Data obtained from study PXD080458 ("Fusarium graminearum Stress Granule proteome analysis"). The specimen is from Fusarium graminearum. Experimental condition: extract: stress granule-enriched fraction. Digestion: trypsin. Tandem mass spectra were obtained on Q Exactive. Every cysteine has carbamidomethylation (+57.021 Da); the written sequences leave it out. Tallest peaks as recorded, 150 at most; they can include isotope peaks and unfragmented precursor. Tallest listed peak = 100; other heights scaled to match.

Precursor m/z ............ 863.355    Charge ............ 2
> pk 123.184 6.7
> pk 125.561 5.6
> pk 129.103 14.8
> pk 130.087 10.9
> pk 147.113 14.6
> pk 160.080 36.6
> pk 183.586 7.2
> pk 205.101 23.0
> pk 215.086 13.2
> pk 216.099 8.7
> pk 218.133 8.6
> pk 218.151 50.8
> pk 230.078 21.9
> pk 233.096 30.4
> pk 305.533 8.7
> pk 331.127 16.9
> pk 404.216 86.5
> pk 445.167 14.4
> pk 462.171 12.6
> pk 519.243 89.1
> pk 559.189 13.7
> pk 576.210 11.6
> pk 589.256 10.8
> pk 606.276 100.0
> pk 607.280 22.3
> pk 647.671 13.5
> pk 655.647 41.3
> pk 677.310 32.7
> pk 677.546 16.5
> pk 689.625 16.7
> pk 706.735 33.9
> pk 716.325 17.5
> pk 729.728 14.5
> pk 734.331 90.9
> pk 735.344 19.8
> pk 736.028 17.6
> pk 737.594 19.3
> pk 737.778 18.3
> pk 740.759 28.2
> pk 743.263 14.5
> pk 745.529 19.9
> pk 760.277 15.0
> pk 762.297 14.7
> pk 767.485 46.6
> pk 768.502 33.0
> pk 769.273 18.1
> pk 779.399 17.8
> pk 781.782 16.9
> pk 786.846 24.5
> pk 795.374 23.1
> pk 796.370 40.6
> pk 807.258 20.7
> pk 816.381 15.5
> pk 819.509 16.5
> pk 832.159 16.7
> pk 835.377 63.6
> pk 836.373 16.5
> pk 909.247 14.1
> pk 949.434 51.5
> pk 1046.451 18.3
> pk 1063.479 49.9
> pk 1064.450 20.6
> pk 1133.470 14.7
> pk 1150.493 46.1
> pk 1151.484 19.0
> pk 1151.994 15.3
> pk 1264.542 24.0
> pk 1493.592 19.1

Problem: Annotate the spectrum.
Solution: y1-H2O at 129.10 | y1-NH3 at 130.09 | y1 at 147.11 | a2 at 205.10 | b2-H2O at 215.09 | internal TN at 216.10 | y2 at 218.15 | internal ND at 230.08 | b2 at 233.10 | internal TND at 331.13 | y4 at 404.22 | internal TNDN at 445.17 | b4 at 462.17 | y5 at 519.24 | b5-NH3 at 559.19 | b5 at 576.21 | y6-NH3 at 589.26 | y6 at 606.28 | y6 isotope at 607.28 | y7 at 677.31 | y8-H2O at 716.33 | y8 at 734.33 | y9 at 835.38 | y10 at 949.43 | y11-NH3 at 1046.45 | y11 at 1063.48 | y12-NH3 at 1133.47 | y12 at 1150.49 | y13 at 1264.54 | y15 at 1493.59

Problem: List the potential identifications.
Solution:
1. MTNDNSNNTGASN(deam)GEAK [99%]

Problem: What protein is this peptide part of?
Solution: pyridoxal 5'-phosphate synthase (glutamine hydrolyzing) (FUG_LOCUS89294, A0A2H3HSR7, Gibberella zeae), residues 1 to 17.

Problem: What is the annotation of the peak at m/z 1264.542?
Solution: The ion y13 accounts for m/z 1264.542: the last 13 residues (NSNNTGASNGEAK), charge 1+.